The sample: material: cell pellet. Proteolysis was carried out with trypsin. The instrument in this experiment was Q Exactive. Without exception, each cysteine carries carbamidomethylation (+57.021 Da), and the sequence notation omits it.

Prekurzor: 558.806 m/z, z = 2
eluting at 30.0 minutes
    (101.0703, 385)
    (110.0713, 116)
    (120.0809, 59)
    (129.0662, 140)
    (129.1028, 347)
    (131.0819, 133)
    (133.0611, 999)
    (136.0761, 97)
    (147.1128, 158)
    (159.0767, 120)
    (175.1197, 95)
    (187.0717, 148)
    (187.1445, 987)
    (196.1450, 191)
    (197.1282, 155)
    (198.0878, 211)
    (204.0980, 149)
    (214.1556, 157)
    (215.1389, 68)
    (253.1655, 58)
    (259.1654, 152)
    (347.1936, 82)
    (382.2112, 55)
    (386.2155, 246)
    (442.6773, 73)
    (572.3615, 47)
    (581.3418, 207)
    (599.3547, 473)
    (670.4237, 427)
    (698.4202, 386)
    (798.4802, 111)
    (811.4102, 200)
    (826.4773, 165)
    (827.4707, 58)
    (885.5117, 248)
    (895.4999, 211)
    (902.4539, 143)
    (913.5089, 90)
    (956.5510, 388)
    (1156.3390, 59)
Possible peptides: {"IRELSVQSAN": "99%"}
Mods: none; Bond coverage: 5 of 9; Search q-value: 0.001; Observed mass: 1115.597 Da; Peptide ends: one end was not made by the enzyme; Order taken from the database: I1-S5
Peaks accounted for: 101.0703 [immonium Q], 133.0611 [y1], 187.0717 [y2-NH3], 204.0980 [y2], 253.1655 [b2-NH3], 382.2112 [b3-NH3], 581.3418 [b5-H2O], 599.3547 [b5], 670.4237 [a6], 698.4202 [b6], 798.4802 [a7], 826.4773 [b7], 885.5117 [a8], 895.4999 [b8-H2O], 913.5089 [b8]